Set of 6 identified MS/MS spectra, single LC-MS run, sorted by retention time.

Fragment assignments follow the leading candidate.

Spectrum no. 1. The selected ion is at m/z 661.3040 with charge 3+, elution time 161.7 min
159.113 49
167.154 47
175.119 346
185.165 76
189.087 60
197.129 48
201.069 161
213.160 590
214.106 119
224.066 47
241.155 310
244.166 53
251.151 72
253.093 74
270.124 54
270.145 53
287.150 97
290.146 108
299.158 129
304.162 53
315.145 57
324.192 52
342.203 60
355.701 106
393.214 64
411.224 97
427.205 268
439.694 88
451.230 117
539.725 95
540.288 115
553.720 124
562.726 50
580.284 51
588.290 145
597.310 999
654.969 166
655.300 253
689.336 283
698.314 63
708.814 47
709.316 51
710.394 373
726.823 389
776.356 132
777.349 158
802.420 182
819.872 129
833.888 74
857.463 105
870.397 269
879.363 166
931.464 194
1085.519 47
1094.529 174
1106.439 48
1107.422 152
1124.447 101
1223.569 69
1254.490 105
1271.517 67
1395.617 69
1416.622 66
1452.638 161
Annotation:
* 175.119 = y1 +R
* 290.146 = y2 +D
* 427.205 = y3 +H
* 214.106 = y3++
* 540.288 = y4 +I
* 597.310 = y5 +G
* 299.158 = y5++
* 710.394 = y6 +L
* 355.701 = y6++
* 857.463 = y7 +F
* 1085.519 = y8 +C[+125.0477]
* 1416.622 = y11 +DTD
* 708.814 = y11++
* 777.349 = y12++ +H
* 833.888 = y13++ +L
* 315.145 = b2 +QW
* 1124.447 = b8
* 562.726 = b8++
* 1271.517 = b9 +F
* 580.284 = y5-NH3
* 879.363 = b7-NH3
* 439.694 = b7-H2O++
* 1106.439 = b8-H2O
* 1107.422 = b8-NH3
* 553.720 = b8-H2O++
* 1254.490 = b9-NH3
* 287.150 = a2
* 654.969 = precursor-H2O+++
* 655.300 = precursor-NH3+++
* 251.151 = int LH
* 253.093 = int HD
* 709.316 = y11++ 13C
Peptide candidates: {"QWLHDTDC[+125.0477]FLGIHDR with an M+1 precursor": "99%"}
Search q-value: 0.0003; Protein's organism: Drosophila melanogaster

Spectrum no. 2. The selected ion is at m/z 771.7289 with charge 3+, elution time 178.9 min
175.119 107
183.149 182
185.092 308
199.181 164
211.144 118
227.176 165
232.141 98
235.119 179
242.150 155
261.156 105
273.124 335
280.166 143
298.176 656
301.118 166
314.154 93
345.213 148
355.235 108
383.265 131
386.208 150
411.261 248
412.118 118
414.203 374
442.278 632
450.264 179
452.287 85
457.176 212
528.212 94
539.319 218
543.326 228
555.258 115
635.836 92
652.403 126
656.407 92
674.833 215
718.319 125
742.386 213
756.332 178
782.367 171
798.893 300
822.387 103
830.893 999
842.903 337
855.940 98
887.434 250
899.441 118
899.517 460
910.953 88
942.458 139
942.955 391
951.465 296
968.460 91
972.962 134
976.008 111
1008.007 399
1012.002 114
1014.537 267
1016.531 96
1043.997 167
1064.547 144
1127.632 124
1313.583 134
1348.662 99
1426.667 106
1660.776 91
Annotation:
* 261.156 = y2 +NK
* 555.258 = y4 +FM[+15.9949]
* 718.319 = y5 +Y
* 968.460 = y7 +HL
* 1313.583 = y10 +TED
* 1426.667 = y11 +L
* 782.367 = y12++ +H
* 1660.776 = y13 +P
* 830.893 = y13++
* 887.434 = y14++ +L
* 951.465 = y15++ +Q
* 1008.007 = y16++ +L
* 1064.547 = y17++ +L
* 742.386 = y18+++ +P
* 185.092 = b2 +SP
* 298.176 = b3 +L
* 411.261 = b4 +L
* 539.319 = b5 +Q
* 652.403 = b6 +L
* 798.893 = y13-CH4SO++
* 822.387 = y13-NH3++
* 942.458 = y15-H2O++
* 942.955 = y15-NH3++
* 976.008 = y16-CH4SO++
* 280.166 = b3-H2O
* 383.265 = a4
* 183.149 = int PL-CO
* 199.181 = int LL-CO
* 211.144 = int PL
* 227.176 = int LL
* 235.119 = int PH
* 242.150 = int LQ
* 355.235 = int LLQ
* 452.287 = int PLLQ
Peptide candidates: {"SPLLQLPHLTEDHLYFM[+15.9949]NK with an M+1 precursor": "99%"}
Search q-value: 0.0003; Protein's organism: Drosophila melanogaster

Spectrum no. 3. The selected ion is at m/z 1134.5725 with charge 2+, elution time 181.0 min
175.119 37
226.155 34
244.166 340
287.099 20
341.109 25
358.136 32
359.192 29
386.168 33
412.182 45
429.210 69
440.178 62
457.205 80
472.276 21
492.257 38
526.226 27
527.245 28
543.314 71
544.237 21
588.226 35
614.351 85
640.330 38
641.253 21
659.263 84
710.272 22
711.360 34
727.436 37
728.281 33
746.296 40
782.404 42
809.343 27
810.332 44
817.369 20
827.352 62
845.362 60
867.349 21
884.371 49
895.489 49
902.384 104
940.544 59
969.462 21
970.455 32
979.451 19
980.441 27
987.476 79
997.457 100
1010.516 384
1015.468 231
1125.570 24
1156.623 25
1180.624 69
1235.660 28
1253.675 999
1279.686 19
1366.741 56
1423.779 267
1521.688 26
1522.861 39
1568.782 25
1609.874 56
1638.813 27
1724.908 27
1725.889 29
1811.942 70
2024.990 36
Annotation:
* 244.166 = y2 +PK
* 359.192 = y3 +D
* 472.276 = y4 +I
* 543.314 = y5 +A
* 614.351 = y6 +A
* 727.436 = y7 +I
* 940.544 = y10 +GGV
* 1156.623 = y12 +SE
* 1253.675 = y13 +P
* 1423.779 = y15 +GI
* 1522.861 = y16 +V
* 1609.874 = y17 +S
* 1724.908 = y18 +D
* 1811.942 = y19 +S
* 358.136 = b4
* 457.205 = b5 +V
* 544.237 = b6 +S
* 659.263 = b7 +D
* 746.296 = b8 +S
* 845.362 = b9 +V
* 902.384 = b10 +G
* 1015.468 = b11 +I
* 2024.990 = b22
* 226.155 = y2-H2O
* 1235.660 = y13-H2O
* 341.109 = b4-NH3
* 440.178 = b5-NH3
* 526.226 = b6-H2O
* 641.253 = b7-H2O
* 728.281 = b8-H2O
* 827.352 = b9-H2O
* 884.371 = b10-H2O
* 997.457 = b11-H2O
* 429.210 = a5
* 817.369 = a9
* 987.476 = a11
* 1125.570 = precursor-H2O++
* 287.099 = int N[+0.9840]GN
* 386.168 = int N[+0.9840]GNV
* 527.245 = int PSEGGV
Peptide candidates: {"AN[+0.9840]GNVSDSVGIPSEGGVIAAIDPK": "95%"}
Precursor error: +1.0 ppm; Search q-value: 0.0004; Protein's organism: Drosophila melanogaster

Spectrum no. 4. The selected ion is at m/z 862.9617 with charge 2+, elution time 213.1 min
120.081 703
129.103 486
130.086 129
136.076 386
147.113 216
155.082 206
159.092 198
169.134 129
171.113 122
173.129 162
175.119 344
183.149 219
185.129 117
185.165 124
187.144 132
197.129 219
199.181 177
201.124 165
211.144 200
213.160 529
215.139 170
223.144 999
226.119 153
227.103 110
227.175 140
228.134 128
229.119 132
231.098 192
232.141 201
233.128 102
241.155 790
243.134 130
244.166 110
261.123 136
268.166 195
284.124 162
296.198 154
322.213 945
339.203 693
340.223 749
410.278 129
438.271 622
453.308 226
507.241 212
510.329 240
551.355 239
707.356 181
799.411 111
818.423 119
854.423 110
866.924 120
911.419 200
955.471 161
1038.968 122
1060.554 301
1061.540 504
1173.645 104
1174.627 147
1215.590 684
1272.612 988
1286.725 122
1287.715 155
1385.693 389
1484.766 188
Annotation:
* 147.113 = y1 +K
* 507.241 = y5
* 707.356 = y7 +SI
* 854.423 = y8 +F
* 955.471 = y9 +T
* 1215.590 = y11 +PY
* 1272.612 = y12 +G
* 1385.693 = y13 +L
* 1484.766 = y14 +V
* 241.155 = b2 +[+26.0157]-IT
* 340.223 = b3 +V
* 453.308 = b4 +L
* 510.329 = b5 +G
* 129.103 = y1-H2O
* 130.086 = y1-NH3
* 223.144 = b2-H2O
* 322.213 = b3-H2O
* 213.160 = a2
* 155.082 = int GP
* 171.113 = int LG
* 173.129 = int TV-CO
* 201.124 = int TV
* 233.128 = int PY-CO
* 261.123 = int PY
* 268.166 = int LGP
* 120.081 = imm(F)
* 136.076 = imm(Y)
Peptide candidates: {"[+26.0157]-ITVLGPYTFSIGDTSK": "85%"}
Precursor error: +3.2 ppm; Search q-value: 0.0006; Protein's organism: Drosophila melanogaster

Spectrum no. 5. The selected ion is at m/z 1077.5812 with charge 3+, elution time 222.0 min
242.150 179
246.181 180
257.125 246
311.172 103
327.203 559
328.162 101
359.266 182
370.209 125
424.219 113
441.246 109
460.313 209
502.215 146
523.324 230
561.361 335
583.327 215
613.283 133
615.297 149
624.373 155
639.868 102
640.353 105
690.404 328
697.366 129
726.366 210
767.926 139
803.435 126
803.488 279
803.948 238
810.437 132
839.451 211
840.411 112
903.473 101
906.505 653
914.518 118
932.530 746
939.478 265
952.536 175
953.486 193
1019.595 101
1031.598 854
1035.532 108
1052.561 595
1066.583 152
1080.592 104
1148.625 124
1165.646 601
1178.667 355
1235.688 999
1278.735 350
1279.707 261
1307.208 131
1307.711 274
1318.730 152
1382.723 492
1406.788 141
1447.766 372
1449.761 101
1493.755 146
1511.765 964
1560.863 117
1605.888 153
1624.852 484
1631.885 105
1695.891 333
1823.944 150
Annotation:
* 246.181 = y2 +VK
* 359.266 = y3 +L
* 460.313 = y4 +T
* 561.361 = y5 +T
* 690.404 = y6 +E
* 803.488 = y7 +L
* 932.530 = y8 +E
* 1031.598 = y9 +V
* 1178.667 = y10 +F
* 1235.688 = y11 +G
* 1382.723 = y12 +M[+15.9949]
* 1511.765 = y13 +E
* 1624.852 = y14 +I
* 1695.891 = y15 +A
* 1823.944 = y16 +Q
* 327.203 = b3 +VLN
* 523.324 = b5 +PV
* 624.373 = b6 +T
* 810.437 = b8 +GE
* 939.478 = b9 +E
* 1052.561 = b10 +I
* 1165.646 = b11 +L
* 1278.735 = b12 +L
* 1406.788 = b13 +Q
* 1605.888 = b15 +QA
* 914.518 = y8-H2O
* 1318.730 = y12-CH4SO
* 1447.766 = y13-CH4SO
* 1493.755 = y13-H2O
* 1631.885 = y15-CH4SO
* 903.473 = y16-H2O++
* 1080.592 = y19-H2O++
* 1035.532 = b10-NH3
* 1148.625 = b11-NH3
* 242.150 = int LQ
* 257.125 = int QQ
* 311.172 = int NPV
* 328.162 = int QQA
* 370.209 = int LQQ
* 441.246 = int LQQA
* 613.283 = int PVTGEE
Peptide candidates: {"VLNPVTGEEILLQQAIEM[+15.9949]GFVELETTLVK with an M+1 precursor": "99%"}
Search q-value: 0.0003; Protein's organism: Drosophila melanogaster

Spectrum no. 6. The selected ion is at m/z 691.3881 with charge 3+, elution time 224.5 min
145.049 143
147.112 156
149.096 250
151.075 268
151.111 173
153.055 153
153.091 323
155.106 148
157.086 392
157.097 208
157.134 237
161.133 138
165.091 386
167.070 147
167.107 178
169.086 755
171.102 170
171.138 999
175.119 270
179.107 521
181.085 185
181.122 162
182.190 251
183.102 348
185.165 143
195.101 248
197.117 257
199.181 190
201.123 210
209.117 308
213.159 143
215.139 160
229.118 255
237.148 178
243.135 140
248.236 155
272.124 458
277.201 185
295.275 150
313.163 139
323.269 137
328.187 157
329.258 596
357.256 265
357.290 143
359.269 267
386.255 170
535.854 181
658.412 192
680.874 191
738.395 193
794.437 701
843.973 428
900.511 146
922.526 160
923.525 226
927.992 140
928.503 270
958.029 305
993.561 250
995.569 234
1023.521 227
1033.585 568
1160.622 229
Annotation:
* 175.119 = y1 +R
* 1160.622 = y10
* 680.874 = y12++ +SL
* 794.437 = y14++ +LN
* 843.973 = y15++ +V
* 900.511 = y16++ +L
* 958.029 = y17++ +D
* 157.097 = b2 +GV
* 272.124 = b3 +D
Peptide candidates: {"GVDLVLNSLSEEKLQASIR with an M+1 precursor": "85%"}
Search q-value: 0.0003; Protein's organism: Drosophila melanogaster

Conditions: Species sampled: Drosophila melanogaster. The sample: strain: S2R+; material: cells; genotype: control knockdown (lacZ dsRNA). Proteins were proteolysed with trypsin. The instrument in this experiment was Q Exactive Plus; ions were fragmented by HCD.